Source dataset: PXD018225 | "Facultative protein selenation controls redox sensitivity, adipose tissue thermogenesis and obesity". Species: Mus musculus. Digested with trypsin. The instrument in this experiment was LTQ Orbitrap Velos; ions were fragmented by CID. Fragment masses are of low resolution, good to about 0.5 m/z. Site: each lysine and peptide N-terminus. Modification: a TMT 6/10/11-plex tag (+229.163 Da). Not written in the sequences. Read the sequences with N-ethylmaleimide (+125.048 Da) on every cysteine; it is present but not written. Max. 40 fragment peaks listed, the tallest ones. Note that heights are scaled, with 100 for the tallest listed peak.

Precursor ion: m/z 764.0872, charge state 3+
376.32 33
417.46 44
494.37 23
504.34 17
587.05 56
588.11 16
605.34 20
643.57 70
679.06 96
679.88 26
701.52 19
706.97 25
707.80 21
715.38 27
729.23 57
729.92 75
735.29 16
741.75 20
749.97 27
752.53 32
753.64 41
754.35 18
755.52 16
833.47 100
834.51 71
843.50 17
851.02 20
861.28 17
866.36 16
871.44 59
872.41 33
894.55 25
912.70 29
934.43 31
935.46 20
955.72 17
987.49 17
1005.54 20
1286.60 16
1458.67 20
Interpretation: CNSVLPGFIATPMTQK [probable]
Modifications: only the fixed ones | Monoisotopic mass: 2289.2267 Da | Matched intensity: 55% | Bonds covered: 8 of 15 | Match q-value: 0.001 | From protein: (3R)-3-hydroxyacyl-CoA dehydrogenase (Hsd17b8, P50171) | Location: 192-207 | Protein's organism: Mus musculus | Measured neutral mass: 2289.240 Da | Order not shown by the fragments: C1-L5, P6-F8, P12-M13
Peak assignments: 376.32 -> y1 | 417.46 -> y5++ | 504.34 -> y2 | 587.05 -> b8++ | 605.34 -> y3 | 643.57 -> b9++ | 679.06 -> b10++ | 701.52 -> y11-H2O++ | 729.23 -> b11++ | 833.47 -> y5 | 843.50 -> b13++ | 851.02 -> y14-H2O++ | 871.44 -> b5 | 872.41 -> b5 M+1 | 934.43 -> y6 | 935.46 -> y6 M+1 | 987.49 -> y7-H2O | 1005.54 -> y7